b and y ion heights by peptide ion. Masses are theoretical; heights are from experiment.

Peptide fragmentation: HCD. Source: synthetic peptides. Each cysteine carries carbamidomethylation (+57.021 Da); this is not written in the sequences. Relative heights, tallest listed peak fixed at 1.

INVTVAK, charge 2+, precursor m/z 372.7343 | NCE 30
• 147.113: 0.250 y1
• 218.150: 0.620 y2
• 228.134: 0.450 b2
• 317.218: 0.350 y3
• 327.203: 0.010 b3
• 418.266: 0.530 y4
• 517.334: 0.580 y5
• 527.319: 0.030 b5
• 631.377: 1.000 y6

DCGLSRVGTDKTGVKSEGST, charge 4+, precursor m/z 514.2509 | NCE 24
• 120.066: 0.050 y1
• 276.065: 0.150 b2
• 333.086: 0.020 b3
• 507.934: 0.020 y15+++
• 536.944: 0.100 y16+++
• 574.639: 0.070 y17+++
• 593.646: 1.000 y18+++
• 633.812: 0.030 y13++
• 645.646: 0.020 b19+++
• 646.990: 0.030 y19+++
• 764.378: 0.010 y8

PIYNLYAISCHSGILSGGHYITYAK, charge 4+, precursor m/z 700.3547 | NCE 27
• 147.113: 0.120 y1
• 211.144: 0.507 b2
• 218.150: 0.040 y2
• 374.207: 0.120 b3
• 448.237: 0.040 y7++
• 482.261: 0.053 y4
• 488.250: 0.053 b4
• 535.279: 0.053 y15+++
• 548.775: 0.053 y10++
• 601.334: 0.147 b5
• 605.317: 0.067 y11++
• 617.633: 0.160 y17+++
• 655.328: 0.187 y18+++
• 679.007: 0.147 y19+++
• 681.004: 0.133 b19+++
• 690.370: 0.067 y13++
• 733.362: 0.533 y20+++
• 758.408: 0.147 y6
• 771.056: 0.213 y21+++
• 795.393: 0.067 b14++
• 802.415: 0.240 y15++
• 809.070: 0.227 y22+++
• 835.435: 0.120 b7
• 863.425: 1.000 y23+++
• 882.430: 0.133 y16++
• 901.120: 0.173 y24+++
• 925.946: 0.520 y17++
• 952.472: 0.053 b18++
• 982.488: 0.240 y18++
• 1009.510: 0.040 y9
• 1018.007: 0.493 y19++
• 1096.542: 0.147 y10
• 1099.539: 0.480 y20++
• 1156.081: 0.107 y21++
• 1209.626: 0.067 y11
• 1213.102: 0.053 y22++

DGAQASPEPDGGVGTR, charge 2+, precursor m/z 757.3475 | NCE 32
• 173.056: 0.130 b2
• 175.119: 0.040 y1
• 244.093: 0.230 b3
• 333.188: 0.060 y3
• 372.151: 0.130 b4
• 379.693: 0.030 y8++
• 443.188: 0.120 b5
• 489.278: 0.020 y5
• 492.741: 0.040 y10++
• 530.221: 0.070 b6
• 536.257: 0.020 y11++
• 546.299: 0.310 y6
• 661.326: 0.020 y7
• 756.316: 0.010 b8
• 758.379: 0.440 y8
• 887.422: 0.050 y9
• 984.474: 1.000 y10
• 1071.506: 0.420 y11
• 1142.544: 0.250 y12

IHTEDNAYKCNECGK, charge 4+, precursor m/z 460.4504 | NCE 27
• 147.113: 0.040 y1
• 204.134: 0.130 y2
• 241.124: 0.030 b4++
• 251.150: 0.230 b2
• 298.637: 0.040 b5++
• 352.198: 0.070 b3
• 353.485: 0.020 y8+++
• 355.659: 0.070 b6++
• 364.165: 0.330 y3
• 377.164: 0.040 y9+++
• 384.144: 0.010 y6++
• 391.177: 0.030 b7++
• 448.192: 0.410 y7++
• 481.241: 0.080 b4
• 493.208: 0.080 y4
• 529.723: 1.000 y8++
• 530.217: 0.420 y13+++
• 565.242: 0.440 y9++
• 596.267: 0.240 b5
• 607.250: 0.080 y5
• 616.772: 0.010 b10++
• 622.263: 0.090 y10++
• 679.777: 0.010 y11++
• 710.310: 0.340 b6
• 767.281: 0.300 y6
• 781.348: 0.040 b7
• 895.376: 0.050 y7

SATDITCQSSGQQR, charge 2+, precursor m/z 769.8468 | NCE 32
• 159.076: 0.210 b2
• 175.119: 0.050 y1
• 260.124: 0.050 b3
• 303.178: 0.090 y2
• 375.151: 0.280 b4
• 488.258: 0.150 y4
• 575.290: 0.230 y5
• 662.322: 0.330 y6
• 790.380: 0.250 y7
• 950.411: 0.490 y8
• 1051.458: 1.000 y9
• 1164.543: 0.190 y10
• 1279.570: 0.130 y11

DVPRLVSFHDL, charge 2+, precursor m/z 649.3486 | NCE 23
• 132.102: 0.010 y1
• 215.103: 0.050 b2
• 247.129: 0.040 y2
• 384.188: 0.180 y3
• 468.257: 0.020 b4
• 526.288: 0.670 b9++
• 531.256: 0.040 y4
• 542.301: 0.410 y9++
• 581.341: 0.020 b5
• 583.801: 1.000 b10++
• 591.835: 0.460 y10++
• 618.288: 0.120 y5
• 680.409: 0.140 b6
• 767.441: 0.060 b7
• 914.509: 0.270 b8
• 1051.568: 0.030 b9
• 1083.595: 0.080 y9